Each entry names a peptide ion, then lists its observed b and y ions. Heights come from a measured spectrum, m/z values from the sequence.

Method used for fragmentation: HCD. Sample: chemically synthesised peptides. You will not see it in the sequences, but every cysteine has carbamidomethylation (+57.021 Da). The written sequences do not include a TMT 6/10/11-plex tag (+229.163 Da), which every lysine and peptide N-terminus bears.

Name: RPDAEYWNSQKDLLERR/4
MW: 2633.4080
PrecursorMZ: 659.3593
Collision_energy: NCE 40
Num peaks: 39
166.114 110 y2++
175.119 889 y1
193.639 60 b1++
242.166 20 b2++
299.679 999 b3++
331.220 80 y2
335.198 60 b4++
343.719 220 y5++
386.271 120 b1
399.719 280 b5++
401.233 20 y6++
460.263 20 y3
481.251 120 b6++
573.347 20 y4
574.290 50 b7++
598.351 140 b3
611.993 10 b11+++
631.312 80 b8++
650.335 100 b12+++
669.388 80 b4
674.828 20 b9++
679.695 10 y14+++
686.431 60 y5
687.407 30 y9++
688.030 20 b13+++
738.857 20 b10++
744.428 30 y10++
750.389 20 y16+++
768.739 10 b15+++
798.431 90 b5
801.458 30 y6
820.773 50 b16+++
837.468 20 y11++
917.486 10 b11++
961.494 50 b6
975.000 30 b12++
1019.039 20 y14++
1152.605 20 b15++
1261.616 10 b8

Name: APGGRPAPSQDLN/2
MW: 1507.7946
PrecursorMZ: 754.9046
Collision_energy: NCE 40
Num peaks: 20
133.061 130 y1
246.145 40 y2
301.207 999 b1
383.232 20 b6++
398.260 20 b2
418.751 50 b7++
455.282 40 b3
467.277 10 b8++
489.230 10 y4
510.793 30 b9++
512.303 50 b4
574.822 40 b10++
632.336 649 b11++
668.404 30 b5
673.315 70 y6
688.878 50 b12++
836.494 10 b7
841.405 30 y8
1208.602 120 y12
1263.664 20 b11

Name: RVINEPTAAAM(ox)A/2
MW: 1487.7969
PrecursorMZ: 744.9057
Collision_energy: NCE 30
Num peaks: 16
237.090 250 y2
308.127 110 y3
379.165 30 y4
450.202 20 y5
469.785 30 b6++
520.309 60 b7++
555.827 230 b8++
591.346 609 b9++
626.864 999 b10++
648.302 50 y7
700.382 430 b11++
841.509 140 b5
1039.610 40 b7
1110.647 90 b8
1181.684 150 b9
1252.721 150 b10

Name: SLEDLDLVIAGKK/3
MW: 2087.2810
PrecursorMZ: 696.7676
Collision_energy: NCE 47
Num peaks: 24
317.202 480 b1
367.270 10 y2++
376.276 320 y1
395.781 60 y3++
430.286 240 b2
431.300 120 y4++
487.842 100 y5++
537.376 30 y6++
559.329 260 b3
593.918 40 y7++
674.356 809 b4
707.974 10 y9++
733.534 40 y2
787.440 110 b5
790.555 150 y3
861.592 220 y4
902.467 999 b6
974.676 130 y5
1015.551 230 b7
1073.745 40 y6
1114.619 100 b8
1186.829 20 y7
1227.703 20 b9
1301.856 10 y8

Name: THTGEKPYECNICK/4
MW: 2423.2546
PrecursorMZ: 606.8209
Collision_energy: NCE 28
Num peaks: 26
268.657 78 y2++
285.166 16 b3++
325.199 62 y3++
371.554 94 b6+++
376.276 312 y1
378.198 47 b5++
403.905 16 b7+++
458.259 62 b8+++
462.236 31 y5++
468.277 47 b2
501.273 172 b9+++
536.306 999 y2
554.617 234 b10+++
556.827 421 b6++
592.631 609 b11+++
630.326 234 b12+++
649.390 156 y3
656.815 31 y8++
686.885 62 b8++
751.406 187 b9++
755.389 16 b5
763.433 47 y4
831.422 78 b10++
888.443 312 b11++
923.464 16 y5
944.985 47 b12++

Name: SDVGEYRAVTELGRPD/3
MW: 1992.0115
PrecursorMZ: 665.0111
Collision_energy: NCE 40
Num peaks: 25
231.098 999 y2
317.202 90 b1
387.199 30 y3
432.229 739 b2
444.220 130 y4
518.767 130 b7++
531.298 220 b3
554.285 30 b8++
557.304 370 y5
588.319 400 b4
603.819 60 b9++
638.836 430 y11++
654.343 80 b10++
686.347 140 y6
703.357 30 y12++
717.362 739 b5
718.865 260 b11++
775.407 60 b12++
781.402 240 y14++
787.394 300 y7
803.917 130 b13++
838.916 40 y15++
880.425 90 b6
886.463 140 y8
957.500 200 y9